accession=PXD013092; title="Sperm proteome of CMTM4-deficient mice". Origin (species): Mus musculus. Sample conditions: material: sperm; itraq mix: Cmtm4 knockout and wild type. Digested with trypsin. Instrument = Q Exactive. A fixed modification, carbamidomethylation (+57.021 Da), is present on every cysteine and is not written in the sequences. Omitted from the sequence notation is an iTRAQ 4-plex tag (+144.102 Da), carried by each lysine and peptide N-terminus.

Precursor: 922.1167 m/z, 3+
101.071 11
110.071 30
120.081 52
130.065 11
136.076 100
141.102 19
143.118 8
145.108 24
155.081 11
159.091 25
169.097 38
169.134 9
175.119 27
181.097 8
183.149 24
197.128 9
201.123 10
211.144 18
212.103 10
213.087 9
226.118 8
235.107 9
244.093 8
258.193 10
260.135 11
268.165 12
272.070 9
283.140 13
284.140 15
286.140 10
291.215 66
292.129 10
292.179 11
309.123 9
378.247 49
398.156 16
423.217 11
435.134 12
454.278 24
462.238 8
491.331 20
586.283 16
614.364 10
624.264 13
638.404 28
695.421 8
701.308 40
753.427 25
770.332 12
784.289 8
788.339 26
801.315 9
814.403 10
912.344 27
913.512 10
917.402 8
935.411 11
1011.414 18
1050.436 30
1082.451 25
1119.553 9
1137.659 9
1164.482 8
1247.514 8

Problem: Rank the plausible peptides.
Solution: FMYDSFDNTYQATIGIDFLSK
Conf.: confident

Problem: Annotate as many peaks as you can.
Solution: {"imm(Q)": 101.071, "imm(F)": 120.081, "imm(Y)": 136.076, "intact tag": 145.108, "int LS": 201.123, "int SF": 235.107, "int GID": 286.140, "y1": 291.215, "int YQ": 292.129, "b1": 292.179, "y2": 378.247, "b2": 423.217, "y3": 491.331, "b3": 586.283, "y4": 638.404, "b4": 701.308, "y5": 753.427, "b5-H2O": 770.332, "b5": 788.339, "b6-H2O": 917.402, "b6": 935.411, "b7": 1050.436, "y9": 1137.659, "b8": 1164.482, "b9-H2O": 1247.514}

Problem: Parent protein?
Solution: Ras-related protein Rab-6A (Rab6a, P35279), residues 33 to 53; the same sequence is also encoded elsewhere (other genes: 1).

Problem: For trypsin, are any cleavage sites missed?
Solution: Missed sites: 0.

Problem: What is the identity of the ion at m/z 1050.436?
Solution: The peak at m/z 1050.436 is the ion b7, which here means the first 7 residues (FMYDSFD), charge 1+.